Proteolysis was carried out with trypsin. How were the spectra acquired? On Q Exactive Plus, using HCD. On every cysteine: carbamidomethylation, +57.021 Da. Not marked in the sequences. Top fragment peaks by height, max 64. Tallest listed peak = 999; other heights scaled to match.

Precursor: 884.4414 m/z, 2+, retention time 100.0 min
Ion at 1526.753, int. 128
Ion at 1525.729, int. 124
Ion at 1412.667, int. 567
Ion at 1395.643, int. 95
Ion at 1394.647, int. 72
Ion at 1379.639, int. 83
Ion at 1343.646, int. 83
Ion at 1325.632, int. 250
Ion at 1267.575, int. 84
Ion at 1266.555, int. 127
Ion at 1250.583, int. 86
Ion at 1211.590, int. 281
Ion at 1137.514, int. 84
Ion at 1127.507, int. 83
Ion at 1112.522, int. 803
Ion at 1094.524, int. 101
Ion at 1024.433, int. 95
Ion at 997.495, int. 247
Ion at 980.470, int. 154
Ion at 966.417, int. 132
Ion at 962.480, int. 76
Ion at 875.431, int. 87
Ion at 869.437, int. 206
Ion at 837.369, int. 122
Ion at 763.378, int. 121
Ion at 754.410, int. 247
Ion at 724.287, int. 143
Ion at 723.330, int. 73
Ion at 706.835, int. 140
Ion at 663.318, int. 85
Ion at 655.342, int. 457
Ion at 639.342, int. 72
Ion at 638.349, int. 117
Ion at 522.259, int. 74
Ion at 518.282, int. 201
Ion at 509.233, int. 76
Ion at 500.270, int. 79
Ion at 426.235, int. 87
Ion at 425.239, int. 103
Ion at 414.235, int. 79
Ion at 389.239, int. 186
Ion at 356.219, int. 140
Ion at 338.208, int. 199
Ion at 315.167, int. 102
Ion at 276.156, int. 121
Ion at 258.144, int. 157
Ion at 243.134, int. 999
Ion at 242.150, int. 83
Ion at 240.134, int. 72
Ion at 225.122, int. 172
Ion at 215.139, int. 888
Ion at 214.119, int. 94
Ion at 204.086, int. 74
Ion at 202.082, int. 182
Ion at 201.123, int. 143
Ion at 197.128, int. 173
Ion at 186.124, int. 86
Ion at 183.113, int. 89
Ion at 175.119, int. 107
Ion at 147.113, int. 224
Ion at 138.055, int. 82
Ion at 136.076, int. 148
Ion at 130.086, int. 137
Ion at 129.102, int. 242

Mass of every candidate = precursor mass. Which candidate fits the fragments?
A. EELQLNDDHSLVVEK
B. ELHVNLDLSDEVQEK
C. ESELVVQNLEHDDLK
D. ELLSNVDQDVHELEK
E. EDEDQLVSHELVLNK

Select D (ELLSNVDQDVHELEK). Tally of matched b and y ions: 2 for A, 5 for B, 3 for C, 18 for D and 2 for E.

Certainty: 0.99
Fragment matches:
243.134 → b2
215.139 → a2
1112.522 → y9
1412.667 → y12
655.342 → y5
1211.590 → y10
1325.632 → y11
754.410 → y6
997.495 → y8
129.102 → y1-H2O
147.113 → y1
869.437 → y7
518.282 → y4
338.208 → b3-H2O
389.239 → y3
202.082 → internal SN
225.122 → b2-H2O
258.144 → y2-H2O
980.470 → y8-NH3
201.123 → internal LS
706.835 → y12++
356.219 → b3
130.086 → y1-NH3
276.156 → y2
763.378 → y13++
638.349 → b6-H2O
425.239 → b4-H2O
315.167 → internal LSN
1395.643 → y12-NH3
214.119 → internal NV
183.113 → internal LS-H2O
875.431 → parent-H2O++
186.124 → internal NV-CO
663.318 → y11++
1379.639 → b12
500.270 → y4-H2O
414.235 → internal LSNV
509.233 → internal HELE
1394.647 → y12-H2O